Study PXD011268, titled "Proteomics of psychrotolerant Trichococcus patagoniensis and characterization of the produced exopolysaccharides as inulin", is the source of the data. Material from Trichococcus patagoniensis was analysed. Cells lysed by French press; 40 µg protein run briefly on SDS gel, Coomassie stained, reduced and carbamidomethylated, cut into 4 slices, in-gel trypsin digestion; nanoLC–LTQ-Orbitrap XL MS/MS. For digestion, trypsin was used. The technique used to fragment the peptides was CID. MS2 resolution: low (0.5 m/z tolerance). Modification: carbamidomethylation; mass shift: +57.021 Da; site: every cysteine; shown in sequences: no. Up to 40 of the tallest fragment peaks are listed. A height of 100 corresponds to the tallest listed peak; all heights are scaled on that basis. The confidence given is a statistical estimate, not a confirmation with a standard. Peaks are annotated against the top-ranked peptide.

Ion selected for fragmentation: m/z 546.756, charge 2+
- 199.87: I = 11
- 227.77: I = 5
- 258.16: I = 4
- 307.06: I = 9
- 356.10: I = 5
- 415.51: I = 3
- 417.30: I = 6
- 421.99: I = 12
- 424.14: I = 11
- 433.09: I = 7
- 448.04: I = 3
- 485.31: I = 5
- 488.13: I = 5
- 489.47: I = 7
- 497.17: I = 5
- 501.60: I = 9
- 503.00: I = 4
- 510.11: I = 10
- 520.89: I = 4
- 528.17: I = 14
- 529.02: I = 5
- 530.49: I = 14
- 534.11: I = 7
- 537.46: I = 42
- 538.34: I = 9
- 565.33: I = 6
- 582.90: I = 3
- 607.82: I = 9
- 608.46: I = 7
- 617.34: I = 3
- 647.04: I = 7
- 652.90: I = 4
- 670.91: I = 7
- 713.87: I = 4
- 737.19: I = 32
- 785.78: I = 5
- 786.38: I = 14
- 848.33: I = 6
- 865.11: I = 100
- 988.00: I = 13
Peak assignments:
- y(2)+ +CK, 307.06
- y(3)+ +D, 421.99
- y(6)+ +ESV, 737.19
- y(7)+ +Q, 865.11
- y(7)++, 433.09
- b(3)+ +NIQ, 356.10
- b(7)+, 786.38
- y(4)-H2O+, 503.00
- y(7)-NH3+, 848.33
- y(7)-H2O++, 424.14
- a(2)+, 199.87
- p-H2O++, 537.46
Possible peptides: {"NIQESVDCK": "very strong"}
Mods: only the fixed ones; Chemical formula: C43H73N13O18S; Calculated monoisotopic mass: 1091.4917 Da; Matched intensity: 58%; Cleavages seen: 4 of 8; Protein: GTPase HflX (hflX, A0A2T5IKH8); Residues: 90-98; Organism: Trichococcus patagoniensis; Observed mass: 1091.497 Da; Order not shown by the fragments: N1-I2, E4-V6, C8-K9